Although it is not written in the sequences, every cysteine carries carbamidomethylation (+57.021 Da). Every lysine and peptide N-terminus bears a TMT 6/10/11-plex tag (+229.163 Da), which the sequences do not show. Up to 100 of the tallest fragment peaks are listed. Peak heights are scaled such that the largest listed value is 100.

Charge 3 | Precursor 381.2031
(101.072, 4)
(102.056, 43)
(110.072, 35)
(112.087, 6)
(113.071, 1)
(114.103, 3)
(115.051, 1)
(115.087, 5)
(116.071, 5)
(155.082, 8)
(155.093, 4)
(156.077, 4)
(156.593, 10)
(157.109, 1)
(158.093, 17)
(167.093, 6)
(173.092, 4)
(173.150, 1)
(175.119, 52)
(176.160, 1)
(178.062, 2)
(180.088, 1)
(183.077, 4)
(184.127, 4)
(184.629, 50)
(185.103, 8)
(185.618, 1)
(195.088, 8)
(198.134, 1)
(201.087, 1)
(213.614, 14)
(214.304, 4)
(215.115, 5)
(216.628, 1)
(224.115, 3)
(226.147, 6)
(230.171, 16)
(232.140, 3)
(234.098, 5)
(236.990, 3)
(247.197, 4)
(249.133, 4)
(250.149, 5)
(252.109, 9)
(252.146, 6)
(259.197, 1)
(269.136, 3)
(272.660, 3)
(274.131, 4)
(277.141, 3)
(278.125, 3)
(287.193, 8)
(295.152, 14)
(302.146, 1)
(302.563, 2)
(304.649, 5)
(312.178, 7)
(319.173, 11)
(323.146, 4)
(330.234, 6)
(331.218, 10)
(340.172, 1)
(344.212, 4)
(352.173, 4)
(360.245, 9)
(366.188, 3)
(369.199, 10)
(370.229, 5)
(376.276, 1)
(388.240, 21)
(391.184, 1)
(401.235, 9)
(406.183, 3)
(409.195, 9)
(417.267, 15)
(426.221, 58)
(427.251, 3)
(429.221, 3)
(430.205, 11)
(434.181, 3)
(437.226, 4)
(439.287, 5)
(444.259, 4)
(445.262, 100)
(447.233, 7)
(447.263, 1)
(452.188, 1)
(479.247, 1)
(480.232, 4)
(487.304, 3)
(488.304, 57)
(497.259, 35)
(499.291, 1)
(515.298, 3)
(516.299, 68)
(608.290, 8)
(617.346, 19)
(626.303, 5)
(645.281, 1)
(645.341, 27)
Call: GTGAEAGGHR, probability 0.99
PTMs: only the fixed ones; Monoisotopic mass: 1140.5839 Da; Cleavages seen: 9 of 9; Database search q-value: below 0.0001; Protein: Papilin (Papln, Q9EPX2); Position in protein: 1021-1030; Organism: Mus musculus; Precursor neutral mass: 1140.587 Da; Order not shown by the fragments: none
Annotated peaks: b3 at 445.26 | b4 at 516.30 | y4 at 426.22 | a4 at 488.30 | y1 at 175.12 | imm(E) at 102.06 | imm(H) at 110.07 | y5 at 497.26 | b5 at 645.34 | b2 at 388.24 | a5 at 617.35 | y1-NH3 at 158.09 | whole tag at 230.17 | a3 at 417.27 | y4 2+ at 213.61 | y2-NH3 at 295.15 | y3 at 369.20 | y2 2+ at 156.59 | a2 at 360.25 | internal GGH at 252.11 | y4-NH3 at 409.20 | b1 at 287.19 | y3 2+ at 185.10 | y6-H2O at 608.29 | internal GH at 195.09 | y2 at 312.18 | imm(R-NH3) at 112.09 | internal GH-CO at 167.09 | b2-H2O at 370.23 | y6-H2O 2+ at 304.65 | y6 at 626.30 | y5 2+ at 249.13 | y5-NH3 at 480.23 | internal AGGH at 323.15 | internal AE-CO at 173.09 | internal AE-H2O at 183.08 | y3-NH3 at 352.17 | b3-H2O at 427.25 | a1 at 259.20 | y1-H2O at 157.11 | internal GG at 115.05 | internal AE at 201.09

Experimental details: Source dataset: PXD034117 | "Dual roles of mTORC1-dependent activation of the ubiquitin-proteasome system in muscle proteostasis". Species sampled: Mus musculus. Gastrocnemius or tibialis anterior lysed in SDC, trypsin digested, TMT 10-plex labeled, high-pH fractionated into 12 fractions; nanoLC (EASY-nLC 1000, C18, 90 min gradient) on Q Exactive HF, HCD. The proteins had been digested by trypsin. The measurements were made on Q Exactive HF.